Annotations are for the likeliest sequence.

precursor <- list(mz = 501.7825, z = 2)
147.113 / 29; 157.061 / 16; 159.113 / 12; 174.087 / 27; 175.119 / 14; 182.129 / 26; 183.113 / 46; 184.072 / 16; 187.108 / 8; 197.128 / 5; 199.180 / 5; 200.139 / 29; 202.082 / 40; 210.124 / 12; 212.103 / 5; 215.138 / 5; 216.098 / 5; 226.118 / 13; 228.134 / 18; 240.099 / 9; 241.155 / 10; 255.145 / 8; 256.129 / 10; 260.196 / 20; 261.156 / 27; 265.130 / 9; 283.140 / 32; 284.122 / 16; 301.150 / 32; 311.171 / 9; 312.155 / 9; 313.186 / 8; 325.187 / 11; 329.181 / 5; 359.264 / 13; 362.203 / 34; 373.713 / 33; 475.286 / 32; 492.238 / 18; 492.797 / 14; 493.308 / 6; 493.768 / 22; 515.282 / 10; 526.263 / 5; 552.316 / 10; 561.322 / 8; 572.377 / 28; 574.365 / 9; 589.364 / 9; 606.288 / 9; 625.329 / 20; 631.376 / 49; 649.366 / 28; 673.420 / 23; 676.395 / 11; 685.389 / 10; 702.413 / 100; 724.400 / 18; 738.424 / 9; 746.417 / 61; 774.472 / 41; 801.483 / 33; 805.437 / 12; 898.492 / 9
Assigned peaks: 147.113 y_1, 261.156 y_2, 362.203 y_3, 475.286 y_4, 631.376 y_6, 702.413 y_7, 801.483 y_8, 202.082 b_2, 301.150 b_3, 685.389 y_7-NH3, 184.072 b_2-H2O, 283.140 b_3-H2O, 284.122 b_3-NH3, 724.400 b_8-H2O, 174.087 a_2, 159.113 int SV-CO, 187.108 int SV, 197.128 int LT-H2O, 215.138 int LT, 216.098 int TN, 228.134 int VAG, 311.171 int LTN-H2O, 329.181 int LTN
Best candidate: NSVAGVLTNK (99%)
Calculated mass: 1001.5506 Da; Matched intensity: 46%; Cleavages seen: 7 of 9; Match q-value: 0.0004; Protein: Zinc finger C2HC domain-containing protein 1A (Zc2hc1a, A0A8I6AU51); Precursor neutral mass: 1001.550 Da; Order not fixed by the main ion series: N1-S2, G5-V6

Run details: The sample was sourced from Rattus norvegicus. Sample conditions: material: beta cell line (insulinoma cells); extract: anti-FLAG co-immunoprecipitate, on-bead tryptic digest. Cleavage enzyme: trypsin. Note that the data were acquired on Q Exactive with HCD fragmentation.